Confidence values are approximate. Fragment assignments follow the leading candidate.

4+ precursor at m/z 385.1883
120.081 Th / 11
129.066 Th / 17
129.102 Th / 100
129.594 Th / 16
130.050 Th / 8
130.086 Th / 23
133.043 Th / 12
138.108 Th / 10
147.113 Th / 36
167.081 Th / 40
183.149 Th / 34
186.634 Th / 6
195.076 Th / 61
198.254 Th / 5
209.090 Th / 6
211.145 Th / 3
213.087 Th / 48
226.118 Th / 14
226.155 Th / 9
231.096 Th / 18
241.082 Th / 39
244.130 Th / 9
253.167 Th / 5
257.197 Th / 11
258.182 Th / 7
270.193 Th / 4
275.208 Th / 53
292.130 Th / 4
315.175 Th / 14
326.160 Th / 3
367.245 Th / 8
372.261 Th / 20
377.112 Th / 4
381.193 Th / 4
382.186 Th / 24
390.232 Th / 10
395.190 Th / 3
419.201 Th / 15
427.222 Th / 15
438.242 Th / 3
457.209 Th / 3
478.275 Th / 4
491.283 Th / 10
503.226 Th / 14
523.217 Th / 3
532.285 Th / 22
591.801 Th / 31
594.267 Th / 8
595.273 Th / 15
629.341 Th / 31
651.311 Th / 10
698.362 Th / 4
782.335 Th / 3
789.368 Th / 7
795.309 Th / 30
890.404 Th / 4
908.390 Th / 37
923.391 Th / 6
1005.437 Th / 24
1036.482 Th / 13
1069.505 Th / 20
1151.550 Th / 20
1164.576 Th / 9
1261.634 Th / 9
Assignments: 147.11 y1 +K, 275.21 y2 +K, 138.11 y2++, 390.23 y3 +D, 491.28 y4 +T, 651.31 y5 +C(+57.02), 326.16 y5++, 457.21 y7++ +FD, 1069.51 y8 +R, 591.80 y9++ +I, 427.22 y10+++ +P, 129.10 y1-H2O, 130.09 y1-NH3, 257.20 y2-H2O, 258.18 y2-NH3, 129.59 y2-NH3++, 1164.58 y9-H2O, 1261.63 y10-H2O, 241.08 b2-H2O, 231.10 a2, 367.25 internal PIR, 377.11 internal DC(+57.02)T, 419.20 internal RFD, 532.29 internal IRFD, 629.34 internal PIRFD, 789.37 internal PIRFDC(+57.02), 120.08 imm. F, 133.04 imm. C(cam)
Candidate: EEPIRFDC(+57.02)TDKK
ID confidence: almost certain
Precursor mass error: -0.1 ppm
Explained intensity: 51%
Bond coverage: 9 of 11
Taxon: Sordaria macrospora
Neutral mass: 1536.724 Da

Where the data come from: The sample comes from Sordaria macrospora. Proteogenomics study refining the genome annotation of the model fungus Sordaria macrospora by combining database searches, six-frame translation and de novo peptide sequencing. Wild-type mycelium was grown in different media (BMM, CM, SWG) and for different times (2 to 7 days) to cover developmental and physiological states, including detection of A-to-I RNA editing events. Recorded for this sample: strain: R19027 (wild type); genotype: wild type; genome: PRJNA391581; material: mycelium; time: 7 days; medium: BMM liquid medium; method: trypsin digestion, pH 8. Protease: trypsin.